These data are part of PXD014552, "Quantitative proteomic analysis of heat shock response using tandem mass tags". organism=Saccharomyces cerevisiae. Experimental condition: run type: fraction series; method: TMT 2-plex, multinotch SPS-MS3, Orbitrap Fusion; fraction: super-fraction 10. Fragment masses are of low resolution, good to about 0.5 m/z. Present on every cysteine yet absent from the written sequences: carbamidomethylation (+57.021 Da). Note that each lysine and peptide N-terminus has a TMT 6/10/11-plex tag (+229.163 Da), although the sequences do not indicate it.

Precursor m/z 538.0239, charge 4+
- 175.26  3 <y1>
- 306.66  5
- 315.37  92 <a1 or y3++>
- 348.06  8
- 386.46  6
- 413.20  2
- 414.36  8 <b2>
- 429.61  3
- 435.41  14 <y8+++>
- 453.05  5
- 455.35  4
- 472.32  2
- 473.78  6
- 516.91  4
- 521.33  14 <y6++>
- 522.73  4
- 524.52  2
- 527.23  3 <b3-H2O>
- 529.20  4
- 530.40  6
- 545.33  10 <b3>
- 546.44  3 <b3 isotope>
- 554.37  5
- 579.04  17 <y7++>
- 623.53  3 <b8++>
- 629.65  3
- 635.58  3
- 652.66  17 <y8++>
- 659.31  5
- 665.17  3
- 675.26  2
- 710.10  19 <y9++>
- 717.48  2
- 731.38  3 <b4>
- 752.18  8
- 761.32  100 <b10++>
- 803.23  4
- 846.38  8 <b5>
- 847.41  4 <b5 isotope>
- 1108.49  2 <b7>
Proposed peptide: LAMWDFDHCDPKR
Estimated probability: 0.99
Modifications: only the fixed ones
Monoisotopic mass: 2148.0650 Da
Precursor error: +0.7 ppm
Cleavages seen: 9 of 12
Source protein: 18S rRNA aminocarboxypropyltransferase (TSR3, Q12094)
Location: 48-60
Species: Saccharomyces cerevisiae
Order taken from the database: L1-A2, C9-D10, P11-K12